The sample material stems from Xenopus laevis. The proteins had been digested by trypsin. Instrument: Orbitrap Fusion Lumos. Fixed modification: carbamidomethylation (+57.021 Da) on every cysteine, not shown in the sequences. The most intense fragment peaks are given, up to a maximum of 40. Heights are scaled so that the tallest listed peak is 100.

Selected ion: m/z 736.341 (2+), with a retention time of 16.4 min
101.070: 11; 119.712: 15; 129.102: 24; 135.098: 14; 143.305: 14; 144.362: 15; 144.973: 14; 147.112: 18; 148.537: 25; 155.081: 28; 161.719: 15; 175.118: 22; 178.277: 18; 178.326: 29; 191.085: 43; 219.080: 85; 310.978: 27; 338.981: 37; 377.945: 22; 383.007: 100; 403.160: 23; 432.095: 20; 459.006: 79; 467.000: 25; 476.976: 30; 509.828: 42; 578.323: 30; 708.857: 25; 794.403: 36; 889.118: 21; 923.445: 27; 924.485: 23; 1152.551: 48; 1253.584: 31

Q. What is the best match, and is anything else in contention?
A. M[+15.9949]ATTQETDGFQVK
Confidence: 99%

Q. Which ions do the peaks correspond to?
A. imm(Q) (101.070) | y1-H2O (129.102) | y1 (147.112) | b2-CH4SO (155.081) | a2 (191.085) | b2 (219.080) | b4-H2O (403.160) | y5 (578.323) | y7 (794.403) | y8 (923.445) | y10 (1152.551) | y11 (1253.584)

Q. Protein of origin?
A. DM2 domain-containing protein (XELAEV_18043363mg, A0A974BWK0), residues 227 to 239 (shared; other genes: 2).